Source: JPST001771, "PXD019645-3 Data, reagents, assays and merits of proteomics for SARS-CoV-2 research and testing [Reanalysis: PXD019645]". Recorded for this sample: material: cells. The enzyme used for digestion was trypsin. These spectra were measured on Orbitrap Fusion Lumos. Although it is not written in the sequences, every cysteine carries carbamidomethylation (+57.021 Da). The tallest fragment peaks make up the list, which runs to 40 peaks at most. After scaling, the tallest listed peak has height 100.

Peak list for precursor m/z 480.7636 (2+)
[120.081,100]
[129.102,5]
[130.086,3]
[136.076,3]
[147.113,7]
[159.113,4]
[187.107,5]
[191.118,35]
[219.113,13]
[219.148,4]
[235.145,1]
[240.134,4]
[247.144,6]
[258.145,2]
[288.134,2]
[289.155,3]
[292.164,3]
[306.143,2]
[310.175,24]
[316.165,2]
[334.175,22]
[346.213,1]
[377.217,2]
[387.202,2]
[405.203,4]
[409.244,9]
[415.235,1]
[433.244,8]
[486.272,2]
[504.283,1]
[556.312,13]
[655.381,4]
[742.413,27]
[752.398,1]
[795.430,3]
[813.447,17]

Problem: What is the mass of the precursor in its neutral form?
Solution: Result 959.513 Da; calc: (m/z − 1.00728) × 2.

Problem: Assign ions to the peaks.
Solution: y1 = 147.113 | y2 = 310.175 | y3 = 409.244 | y4 = 556.312 | y5 = 655.381 | y6 = 742.413 | y7 = 813.447 | b2 = 219.113 | b3 = 306.143 | y1-H2O = 129.102 | y1-NH3 = 130.086 | y2-H2O = 292.164 | b3-H2O = 288.134 | b4-H2O = 387.202 | a2 = 191.118 | int SV-CO = 159.113 | int SV = 187.107 | int VF-CO = 219.148 | int ASV-H2O = 240.134 | int VF = 247.144 | int ASV = 258.145 | int SVF-H2O = 316.165 | int SVF = 334.175 | int VFV = 346.213 | int SVFV = 433.244 | immonium F = 120.081 | immonium Y = 136.076

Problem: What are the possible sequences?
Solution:
1. FASVFVYK, near certain

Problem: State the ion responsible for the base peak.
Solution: The ion observed at m/z 120.081 is immonium F. It represents the immonium ion of phenylalanine.